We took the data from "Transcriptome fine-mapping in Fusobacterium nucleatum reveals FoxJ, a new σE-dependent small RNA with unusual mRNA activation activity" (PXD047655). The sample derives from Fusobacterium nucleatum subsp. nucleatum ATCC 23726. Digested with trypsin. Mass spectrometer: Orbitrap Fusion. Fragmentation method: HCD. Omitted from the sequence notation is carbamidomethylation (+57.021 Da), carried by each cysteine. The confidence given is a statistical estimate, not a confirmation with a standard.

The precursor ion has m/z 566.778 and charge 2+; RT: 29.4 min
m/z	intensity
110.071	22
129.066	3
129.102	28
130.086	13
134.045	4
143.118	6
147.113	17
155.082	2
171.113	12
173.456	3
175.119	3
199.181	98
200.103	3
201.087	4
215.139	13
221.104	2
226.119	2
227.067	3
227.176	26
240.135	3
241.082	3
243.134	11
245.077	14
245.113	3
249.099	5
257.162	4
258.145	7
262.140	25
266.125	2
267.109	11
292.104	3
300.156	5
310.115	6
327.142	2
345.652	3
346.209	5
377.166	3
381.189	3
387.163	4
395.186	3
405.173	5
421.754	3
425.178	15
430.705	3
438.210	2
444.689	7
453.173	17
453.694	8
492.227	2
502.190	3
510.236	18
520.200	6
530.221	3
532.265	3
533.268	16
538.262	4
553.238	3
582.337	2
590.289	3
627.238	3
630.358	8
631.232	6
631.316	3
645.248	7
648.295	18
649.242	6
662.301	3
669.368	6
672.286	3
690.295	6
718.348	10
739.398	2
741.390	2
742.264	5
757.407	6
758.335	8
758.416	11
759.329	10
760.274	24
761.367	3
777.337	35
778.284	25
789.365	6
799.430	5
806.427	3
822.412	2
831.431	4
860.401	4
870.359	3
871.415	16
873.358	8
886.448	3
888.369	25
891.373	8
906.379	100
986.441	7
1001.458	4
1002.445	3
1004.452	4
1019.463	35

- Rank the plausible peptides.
  LLEEDRDDK (99%)

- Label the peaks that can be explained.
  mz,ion
129.102,y1-H2O
130.086,y1-NH3
147.113,y1
199.181,a2
215.139,int LE-CO
227.067,int ED-H2O
227.176,b2
243.134,int LE
245.077,int ED
245.113,y2-NH3
262.140,y2
377.166,y3
387.163,int DRD
444.689,y7-H2O²⁺
453.694,y7²⁺
502.190,int DRDD
510.236,y8²⁺
530.221,int EEDR
533.268,y4
648.295,y5
759.329,y6-H2O
777.337,y6
871.415,b7
888.369,y7-H2O
906.379,y7
986.441,b8
1001.458,y8-H2O
1002.445,y8-NH3
1019.463,y8
Likely also present: VAELSGGNQQK, charge 2, m/z 565.79; its peaks: b2 171.113, b3 300.156, y6 631.316, y7 718.348, y8 831.431